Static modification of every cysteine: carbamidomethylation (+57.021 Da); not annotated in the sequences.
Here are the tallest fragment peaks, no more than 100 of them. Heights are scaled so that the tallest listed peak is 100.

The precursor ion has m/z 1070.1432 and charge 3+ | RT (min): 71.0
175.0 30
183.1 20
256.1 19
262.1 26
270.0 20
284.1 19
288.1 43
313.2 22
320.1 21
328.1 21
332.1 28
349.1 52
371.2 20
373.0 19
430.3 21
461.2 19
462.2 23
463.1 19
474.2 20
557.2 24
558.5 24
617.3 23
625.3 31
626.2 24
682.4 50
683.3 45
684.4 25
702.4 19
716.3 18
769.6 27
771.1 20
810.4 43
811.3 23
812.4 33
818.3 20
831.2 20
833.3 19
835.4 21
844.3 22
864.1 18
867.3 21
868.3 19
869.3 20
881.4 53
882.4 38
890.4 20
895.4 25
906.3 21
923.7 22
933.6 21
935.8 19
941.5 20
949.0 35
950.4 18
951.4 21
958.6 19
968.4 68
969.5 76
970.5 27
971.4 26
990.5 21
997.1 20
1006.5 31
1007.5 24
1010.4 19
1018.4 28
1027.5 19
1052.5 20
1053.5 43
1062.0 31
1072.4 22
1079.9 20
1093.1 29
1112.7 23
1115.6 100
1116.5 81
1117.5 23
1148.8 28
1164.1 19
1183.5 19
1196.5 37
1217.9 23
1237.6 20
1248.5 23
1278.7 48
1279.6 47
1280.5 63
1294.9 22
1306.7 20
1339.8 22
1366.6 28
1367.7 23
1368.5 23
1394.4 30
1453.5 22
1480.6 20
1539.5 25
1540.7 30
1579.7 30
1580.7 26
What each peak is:
ion	m/z
y1	175.0
y2	262.1
y5^2	313.2
b3	328.1
y3-NH3	332.1
y3	349.1
y4	462.2
y10^2	558.5
b6	617.3
y5	625.3
y6	682.4
y7	810.4
y7 M+1	811.3
b16^2 or y15^2	835.4
y8	881.4
y8 M+1	882.4
b8	895.4
y9-NH3	951.4
y9	968.4
b9	1010.4
y10	1115.6
y10 M+1	1116.5
y11	1278.7
y11 M+1	1279.6
b13	1368.5
b15	1540.7
Candidate peptides:
  VDLTSTDYDTAADATESSSYFSAQGYLSSR | 99%
Theoretical neutral mass: 3207.4004 Da | Precursor mass error: +2.3 ppm | Backbone bonds with an ion: 17 of 29 | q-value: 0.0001 | From protein: Obscurin (OBSCN, Q5VST9) | Species: Homo sapiens | Order taken from the database: V1-L3, T4-T6, D7-Y8, T10-D13, A14-T15, E16-S19

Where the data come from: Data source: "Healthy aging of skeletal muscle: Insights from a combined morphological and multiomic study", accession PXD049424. The biological source of the sample is Homo sapiens. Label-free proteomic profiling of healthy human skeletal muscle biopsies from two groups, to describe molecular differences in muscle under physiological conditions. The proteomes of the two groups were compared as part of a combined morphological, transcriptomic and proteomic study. Experimental condition: material: skeletal muscle biopsy; clinical group: healthy (no neuromuscular disorder); extract: whole tissue protein lysate, tryptic digest. Protease: trypsin. Instrument and fragmentation method: Orbitrap Fusion Lumos, HCD. Low-resolution MS/MS; allow 0.5 m/z on fragment masses.